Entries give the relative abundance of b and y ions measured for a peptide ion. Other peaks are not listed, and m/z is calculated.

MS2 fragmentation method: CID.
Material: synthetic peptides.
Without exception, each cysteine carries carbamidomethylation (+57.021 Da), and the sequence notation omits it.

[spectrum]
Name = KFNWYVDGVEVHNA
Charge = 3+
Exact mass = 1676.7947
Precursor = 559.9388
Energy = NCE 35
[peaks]
204.10;2 [y2]
276.17;7 [b2]
285.14;8 [y5(2+)]
334.67;5 [y6(2+)]
341.16;16 [y3]
363.18;10 [y7(2+)]
370.18;11 [b5(2+)]
390.21;3 [b3]
419.72;20 [b6(2+)]
420.70;24 [y8(2+)]
440.23;50 [y4]
470.23;16 [y9(2+)]
477.23;7 [b7(2+)]
505.74;39 [b8(2+)]
551.76;35 [y10(2+)]
569.27;100 [y5]
576.29;14 [b4]
619.80;52 [b10(2+)]
644.80;3 [y11(2+)]
668.34;9 [y6]
669.33;19 [b11(2+)]
701.82;1 [y12(2+)]
725.36;13 [y7]
737.86;16 [b12(2+)]
739.36;26 [b5]
775.36;2 [y13(2+)]
794.88;10 [b13(2+)]
838.42;19 [b6]
840.38;22 [y8]
939.45;2 [y9]
953.45;8 [b7]
1010.47;16 [b8]
1109.54;4 [b9]

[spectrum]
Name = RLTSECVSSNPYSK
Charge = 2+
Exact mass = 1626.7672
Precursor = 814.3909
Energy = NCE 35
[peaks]
234.14;2 [y2]
371.24;2 [b3]
397.21;3 [y3]
458.27;4 [b4]
467.23;4 [b8(2+)]
494.26;35 [y4]
567.76;2 [b10(2+)]
587.31;12 [b5]
608.30;6 [y5]
616.29;6 [b11(2+)]
695.34;7 [y6]
697.82;2 [b12(2+)]
741.34;4 [b13(2+)]
747.35;11 [b6]
782.37;20 [y7]
846.41;23 [b7]
881.44;3 [y8]
933.45;13 [b8]
1020.48;13 [b9]
1041.47;9 [y9]
1134.52;100 [b10]
1257.54;1 [y11]
1358.59;2 [y12]
1394.64;21 [b12]
1471.67;2 [y13]
1481.67;10 [b13]

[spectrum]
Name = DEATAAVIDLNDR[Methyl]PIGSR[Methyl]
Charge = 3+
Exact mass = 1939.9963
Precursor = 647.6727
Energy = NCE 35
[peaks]
245.08;20 [b2]
272.17;2 [y5(2+)]
316.11;10 [b3]
333.19;2 [y3]
357.22;9 [y6(2+)]
414.74;5 [y7(2+)]
417.16;11 [b4]
446.27;1 [y4]
471.76;9 [y8(2+)]
488.20;11 [b5]
528.30;34 [y9(2+)]
543.32;11 [y5]
559.24;15 [b6]
585.81;16 [y10(2+)]
642.36;30 [y11(2+)]
658.30;9 [b7]
691.89;83 [y12(2+)]
699.85;6 [b13(2+)]
713.44;1 [y6]
727.41;48 [y13(2+)]
748.37;2 [b14(2+)]
762.93;39 [y14(2+)]
771.39;7 [b8]
804.92;3 [b15(2+)]
813.45;77 [y15(2+)]
828.47;5 [y7]
848.97;100 [y16(2+)]
886.42;2 [b9]
999.50;3 [b10]

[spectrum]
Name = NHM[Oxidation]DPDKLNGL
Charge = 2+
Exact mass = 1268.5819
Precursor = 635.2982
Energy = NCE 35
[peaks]
252.11;39 [b2]
303.17;6 [y3]
399.14;14 [b3]
416.25;6 [y4]
436.23;3 [y8(2+)]
484.22;6 [b8(2+)]
514.17;67 [b4]
541.24;56 [b9(2+)]
544.35;11 [y5]
569.75;36 [b10(2+)]
578.28;44 [y10(2+)]
611.22;6 [b5]
726.25;14 [b6]
756.43;100 [y7]
854.35;19 [b7]
871.45;19 [y8]
967.43;19 [b8]
1018.49;42 [y9]

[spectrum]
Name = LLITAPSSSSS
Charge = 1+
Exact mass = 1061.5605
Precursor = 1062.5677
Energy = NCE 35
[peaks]
512.34;7 [b5]
551.23;100 [y6]
609.40;1 [b6]
622.27;22 [y7]
696.43;3 [b7]
723.32;19 [y8]
783.46;5 [b8]
836.40;14 [y9]
870.49;11 [b9]
957.53;41 [b10]